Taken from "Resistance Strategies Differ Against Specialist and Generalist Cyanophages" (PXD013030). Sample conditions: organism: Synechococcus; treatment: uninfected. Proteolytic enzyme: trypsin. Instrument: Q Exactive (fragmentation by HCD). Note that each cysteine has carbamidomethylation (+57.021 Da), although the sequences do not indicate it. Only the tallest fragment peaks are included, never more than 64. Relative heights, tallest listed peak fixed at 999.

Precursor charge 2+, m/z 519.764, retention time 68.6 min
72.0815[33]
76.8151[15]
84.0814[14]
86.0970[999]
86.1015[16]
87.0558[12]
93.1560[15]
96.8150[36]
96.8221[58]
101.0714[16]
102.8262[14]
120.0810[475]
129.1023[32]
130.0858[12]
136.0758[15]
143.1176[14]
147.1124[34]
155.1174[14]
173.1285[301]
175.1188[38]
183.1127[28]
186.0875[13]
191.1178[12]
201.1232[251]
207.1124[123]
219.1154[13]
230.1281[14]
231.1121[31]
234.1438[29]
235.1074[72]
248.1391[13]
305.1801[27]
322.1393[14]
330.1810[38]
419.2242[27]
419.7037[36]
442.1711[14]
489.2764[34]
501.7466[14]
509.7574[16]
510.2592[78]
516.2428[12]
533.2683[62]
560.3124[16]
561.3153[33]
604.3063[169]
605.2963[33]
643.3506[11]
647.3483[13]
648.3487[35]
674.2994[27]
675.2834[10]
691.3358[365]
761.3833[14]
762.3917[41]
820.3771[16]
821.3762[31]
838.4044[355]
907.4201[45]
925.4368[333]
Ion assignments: {"84.0814": "imm(K-NH3)", "86.0970": "imm(L/I)", "87.0558": "imm(N)", "120.0810": "imm(F)", "129.1023": "y1-H2O", "130.0858": "y1-NH3", "147.1124": "y1", "173.1285": "a2", "183.1127": "b2-H2O", "186.0875": "AN internal", "201.1232": "b2", "207.1124": "SF-CO internal", "234.1438": "y2", "235.1074": "SF internal", "305.1801": "y3", "322.1393": "SFS internal", "330.1810": "b3-H2O", "419.2242": "y4", "419.7037": "y8^2", "516.2428": "y5-NH3", "533.2683": "y5", "604.3063": "y6", "691.3358": "y7", "821.3762": "y8-NH3", "838.4044": "y8", "907.4201": "y9-H2O", "925.4368": "y9"}
Top candidate: ISFSANNASK - firm
Modifications: none
Elemental formula: C44H71N13O16
Monoisotopic mass: 1037.5142 Da
Share of listed intensity explained: 84%
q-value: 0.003